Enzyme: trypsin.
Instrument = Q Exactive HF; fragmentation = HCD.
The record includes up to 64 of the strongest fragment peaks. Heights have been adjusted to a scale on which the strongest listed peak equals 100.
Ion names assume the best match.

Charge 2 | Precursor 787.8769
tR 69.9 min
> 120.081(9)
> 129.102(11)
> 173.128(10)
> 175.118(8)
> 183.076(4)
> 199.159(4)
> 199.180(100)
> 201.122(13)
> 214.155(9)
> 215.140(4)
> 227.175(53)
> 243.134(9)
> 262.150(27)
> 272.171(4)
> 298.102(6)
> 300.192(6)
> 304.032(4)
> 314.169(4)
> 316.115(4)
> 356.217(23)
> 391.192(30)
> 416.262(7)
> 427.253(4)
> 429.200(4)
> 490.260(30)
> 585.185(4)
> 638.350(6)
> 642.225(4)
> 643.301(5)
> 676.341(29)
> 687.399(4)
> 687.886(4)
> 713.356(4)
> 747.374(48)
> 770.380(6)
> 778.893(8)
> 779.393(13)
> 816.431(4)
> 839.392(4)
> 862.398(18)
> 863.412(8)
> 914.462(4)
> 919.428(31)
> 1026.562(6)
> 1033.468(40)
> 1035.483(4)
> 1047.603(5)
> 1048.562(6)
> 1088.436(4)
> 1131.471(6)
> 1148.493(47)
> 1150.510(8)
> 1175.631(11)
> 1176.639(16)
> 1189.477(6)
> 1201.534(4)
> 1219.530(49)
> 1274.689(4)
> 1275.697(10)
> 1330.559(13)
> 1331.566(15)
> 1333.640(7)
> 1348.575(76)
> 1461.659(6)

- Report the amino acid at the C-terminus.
  Arginine, R.

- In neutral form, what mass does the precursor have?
  It is 1573.739 Da, since (m/z − 1.00728) × 2 gives that value.

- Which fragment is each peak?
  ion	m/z
y1	175.118
y2	262.150
y3	391.192
y4	490.260
y5	676.341
y6	747.374
y7	862.398
y8	919.428
y9	1033.468
y10	1148.493
y11	1219.530
y12	1348.575
y13	1461.659
b2	227.175
b3	356.217
b4	427.253
y10-NH3	1131.471
y12-H2O	1330.559
a2	199.180
internal IE-CO	215.140
internal IE	243.134
internal EAD-H2O	298.102
internal IEA	314.169
internal EAD	316.115
internal IEAD	429.200
y12-H2O isotope	1331.566

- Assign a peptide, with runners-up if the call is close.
  IIEADNGDAWVESR, probability 99%

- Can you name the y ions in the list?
  y1, y2, y3, y4, y5, y6, y7, y8, y9, y10, y11, y12 and y13.

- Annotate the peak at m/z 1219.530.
  The ion y11 gives the peak at m/z 1219.530; it corresponds to the last 11 residues (ADNGDAWVESR), charge 1+.

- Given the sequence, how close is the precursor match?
  From the calculated m/z, 787.8759, an error of +1.3 ppm follows.